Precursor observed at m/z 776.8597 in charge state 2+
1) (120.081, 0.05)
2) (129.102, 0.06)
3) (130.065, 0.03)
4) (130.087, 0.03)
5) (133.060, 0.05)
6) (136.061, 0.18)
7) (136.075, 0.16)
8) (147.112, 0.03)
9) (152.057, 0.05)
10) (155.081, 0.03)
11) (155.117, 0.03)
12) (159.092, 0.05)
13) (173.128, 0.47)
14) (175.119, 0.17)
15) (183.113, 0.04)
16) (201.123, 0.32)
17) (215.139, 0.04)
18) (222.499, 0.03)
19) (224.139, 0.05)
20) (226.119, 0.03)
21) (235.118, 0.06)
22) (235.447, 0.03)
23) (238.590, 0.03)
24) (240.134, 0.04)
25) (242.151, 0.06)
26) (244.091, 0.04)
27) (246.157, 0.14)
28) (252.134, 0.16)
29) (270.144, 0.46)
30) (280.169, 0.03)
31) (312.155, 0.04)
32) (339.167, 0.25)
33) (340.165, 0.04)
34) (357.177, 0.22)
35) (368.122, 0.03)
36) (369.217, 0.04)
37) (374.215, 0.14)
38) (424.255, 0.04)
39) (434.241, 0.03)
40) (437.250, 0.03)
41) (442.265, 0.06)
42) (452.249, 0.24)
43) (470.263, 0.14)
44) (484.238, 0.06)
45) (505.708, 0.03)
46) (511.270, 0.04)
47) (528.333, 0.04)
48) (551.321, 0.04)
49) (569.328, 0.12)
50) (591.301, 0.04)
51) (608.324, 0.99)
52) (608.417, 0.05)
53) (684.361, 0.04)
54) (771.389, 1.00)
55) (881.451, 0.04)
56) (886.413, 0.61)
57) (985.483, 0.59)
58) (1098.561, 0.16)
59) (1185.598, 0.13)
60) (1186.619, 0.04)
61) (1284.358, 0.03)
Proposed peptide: SLS(+79.97)SLVDYPHQAR
ID confidence: fairly confident
Competing matches: S(+79.97)LSSLVDYPHQAR (doubtful)
The peaks do not settle the modification site.
Mass error: -2.2 ppm | Share of listed intensity explained: 74% | Cleavages seen: 11 of 12 | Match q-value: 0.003 | Source protein: Rho GTPase-activating protein 45 (Arhgap45, Q3TBD2) | Taxon: Mus musculus | Measured neutral mass: 1551.705 Da | Peptide ends: one end was not made by the enzyme | Residues the ladder does not order: S1-L2
Peaks accounted for under the best match:
136.075,immonium Y
173.128,a(2)
175.119,y(1)
183.113,b(2)-H2O
201.123,b(2)
235.118,internal-PH
246.157,y(2)
270.144,b(3)-H3PO4
357.177,b(4)-H3PO4
368.122,b(3)
374.215,y(3)
470.263,b(5)-H3PO4
484.238,y(8)-H2O^2
511.270,y(4)
569.328,b(6)-H3PO4
591.301,y(5)-NH3
608.324,y(5)
684.361,b(7)-H3PO4
771.389,y(6)
886.413,y(7)
985.483,y(8)
1098.561,y(9)
1185.598,y(10)

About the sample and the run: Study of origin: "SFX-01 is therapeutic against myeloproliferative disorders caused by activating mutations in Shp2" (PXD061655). The sample originates from Mus musculus. Conditions of this sample: material: CD11b+ myeloid bone marrow cells; genotype: Ptpn11 D61G heterozygous; time: 2 h; medium: serum-free medium; extract: TiO2-enriched phosphopeptides. Proteins were proteolysed with trypsin. The instrument was Q Exactive.